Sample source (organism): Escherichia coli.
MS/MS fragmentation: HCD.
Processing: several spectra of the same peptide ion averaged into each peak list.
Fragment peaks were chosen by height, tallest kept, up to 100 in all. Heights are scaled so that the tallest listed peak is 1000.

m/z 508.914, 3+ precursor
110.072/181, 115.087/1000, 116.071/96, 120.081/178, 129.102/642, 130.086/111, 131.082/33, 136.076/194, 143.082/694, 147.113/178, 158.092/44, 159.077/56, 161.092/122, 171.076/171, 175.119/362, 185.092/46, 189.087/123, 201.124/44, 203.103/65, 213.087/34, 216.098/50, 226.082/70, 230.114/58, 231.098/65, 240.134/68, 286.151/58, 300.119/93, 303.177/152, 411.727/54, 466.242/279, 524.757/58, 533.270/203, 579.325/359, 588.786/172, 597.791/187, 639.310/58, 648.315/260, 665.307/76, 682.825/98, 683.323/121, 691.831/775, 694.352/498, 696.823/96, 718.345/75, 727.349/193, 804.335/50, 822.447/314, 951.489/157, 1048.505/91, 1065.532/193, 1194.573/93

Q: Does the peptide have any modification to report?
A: No, none.

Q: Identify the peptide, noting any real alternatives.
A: {"AASTENEKDLYQR": 0.99}

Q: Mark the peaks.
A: {"a2+": 115.087, "int AS-CO": 131.082, "immonium Y": 136.076, "b2+": 143.082, "y1-NH3+": 158.092, "int AS": 159.077, "int ST-CO": 161.092, "int ST-H2O": 171.076, "y1+": 175.119, "int ST": 189.087, "int TE-CO": 203.103, "int TE-H2O": 213.087, "b3+": 230.114, "int TE": 231.098, "y2-NH3+": 286.151, "y2+": 303.177, "y6++": 411.727, "y3+": 466.242, "y8-NH3++": 524.757, "y8++": 533.270, "y4+": 579.325, "y9-H2O++": 588.786, "y9++": 597.791, "y10-H2O++": 639.310, "y10++": 648.315, "y11-H2O++": 682.825, "y11-NH3++": 683.323, "y11++": 691.831, "y5+": 694.352, "y12-H2O++": 718.345, "y12++": 727.349, "y6+": 822.447, "y7+": 951.489, "y8-NH3+": 1048.505, "y8+": 1065.532, "y9+": 1194.573}

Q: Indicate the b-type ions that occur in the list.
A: b2 and b3.

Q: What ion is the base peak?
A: The peak at m/z 115.087 is assigned to a2+, which represents the first 2 residues (AA), charge 1+, minus CO.